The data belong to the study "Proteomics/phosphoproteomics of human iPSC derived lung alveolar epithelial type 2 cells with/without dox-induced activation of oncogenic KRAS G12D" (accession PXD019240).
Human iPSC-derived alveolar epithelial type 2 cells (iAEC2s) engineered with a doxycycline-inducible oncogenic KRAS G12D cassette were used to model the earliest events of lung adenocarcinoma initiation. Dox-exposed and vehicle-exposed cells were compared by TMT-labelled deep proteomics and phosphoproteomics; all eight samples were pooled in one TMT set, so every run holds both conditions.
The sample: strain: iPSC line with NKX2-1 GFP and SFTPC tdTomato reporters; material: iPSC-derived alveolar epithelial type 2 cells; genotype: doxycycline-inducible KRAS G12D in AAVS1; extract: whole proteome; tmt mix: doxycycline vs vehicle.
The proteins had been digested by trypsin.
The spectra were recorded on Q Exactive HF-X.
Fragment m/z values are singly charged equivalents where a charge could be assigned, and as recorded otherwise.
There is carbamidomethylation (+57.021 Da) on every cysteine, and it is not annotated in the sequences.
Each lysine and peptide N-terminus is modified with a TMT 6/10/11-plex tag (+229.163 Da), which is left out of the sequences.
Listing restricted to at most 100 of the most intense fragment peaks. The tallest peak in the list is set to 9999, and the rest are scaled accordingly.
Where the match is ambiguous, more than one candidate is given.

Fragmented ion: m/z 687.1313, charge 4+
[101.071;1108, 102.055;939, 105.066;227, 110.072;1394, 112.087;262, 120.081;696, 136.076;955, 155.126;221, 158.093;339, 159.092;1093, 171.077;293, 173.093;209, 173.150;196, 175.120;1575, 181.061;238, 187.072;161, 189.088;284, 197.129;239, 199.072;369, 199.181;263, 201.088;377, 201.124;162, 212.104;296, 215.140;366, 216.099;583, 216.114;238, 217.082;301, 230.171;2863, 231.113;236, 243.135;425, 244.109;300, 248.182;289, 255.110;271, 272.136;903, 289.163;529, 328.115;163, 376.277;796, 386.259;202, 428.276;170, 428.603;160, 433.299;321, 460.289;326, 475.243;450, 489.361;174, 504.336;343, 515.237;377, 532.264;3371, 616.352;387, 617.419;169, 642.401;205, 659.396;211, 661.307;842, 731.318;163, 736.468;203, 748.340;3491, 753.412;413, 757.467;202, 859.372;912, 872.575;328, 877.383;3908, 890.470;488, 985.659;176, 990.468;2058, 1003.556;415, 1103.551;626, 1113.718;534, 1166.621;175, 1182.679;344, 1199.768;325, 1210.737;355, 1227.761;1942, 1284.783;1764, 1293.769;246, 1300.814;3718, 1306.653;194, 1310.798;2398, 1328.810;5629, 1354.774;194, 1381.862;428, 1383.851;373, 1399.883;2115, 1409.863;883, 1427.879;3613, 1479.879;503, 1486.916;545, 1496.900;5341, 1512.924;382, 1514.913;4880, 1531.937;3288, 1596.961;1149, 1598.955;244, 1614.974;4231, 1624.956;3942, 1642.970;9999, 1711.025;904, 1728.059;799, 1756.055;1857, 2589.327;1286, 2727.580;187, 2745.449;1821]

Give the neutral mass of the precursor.
(m/z − 1.00728) × 4 = 2744.496 Da.

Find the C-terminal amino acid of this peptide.
That is arginine (R).

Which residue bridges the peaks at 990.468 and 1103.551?
The distance between the peaks is 113.083, which fits the residue mass of leucine or isoleucine (L/I), 113.084.

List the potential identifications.
RKELQNTVSQLLESEGWNR (99%)

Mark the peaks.
101.071 [imm Q]; 102.055 [imm E]; 112.087 [imm R-NH3]; 158.093 [y1-NH3]; 159.092 [imm W]; 175.120 [y1]; 187.072 [int EG]; 189.088 [int ES-CO]; 199.072 [int ES-H2O]; 201.124 [int TV]; 215.140 [int EL-CO]; 216.099 [int NT]; 216.114 [int GW-CO]; 217.082 [int ES]; 230.171 [cleaved tag]; 243.135 [int EL]; 244.109 [int GW]; 272.136 [y2-NH3]; 289.163 [y2]; 428.276 [b3-NH3^2+]; 475.243 [y3]; 515.237 [y4-NH3]; 532.264 [y4]; 661.307 [y5]; 731.318 [y6-NH3]; 748.340 [y6]; 859.372 [y7-H2O]; 872.575 [b3]; 877.383 [y7]; 985.659 [b4]; 990.468 [y8]; 1103.551 [y9]; 1113.718 [b5]; 1199.768 [a6]; 1210.737 [b6-NH3]; 1227.761 [b6]; 1300.814 [a7]; 1310.798 [b7-H2O]; 1328.810 [b7]; 1399.883 [a8]; 1409.863 [b8-H2O]; 1427.879 [b8]; 1486.916 [a9]; 1496.900 [b9-H2O]; 1514.913 [b9]; 1614.974 [a10]; 1624.956 [b10-H2O]; 1642.970 [b10]; 1728.059 [a11]; 1756.055 [b11]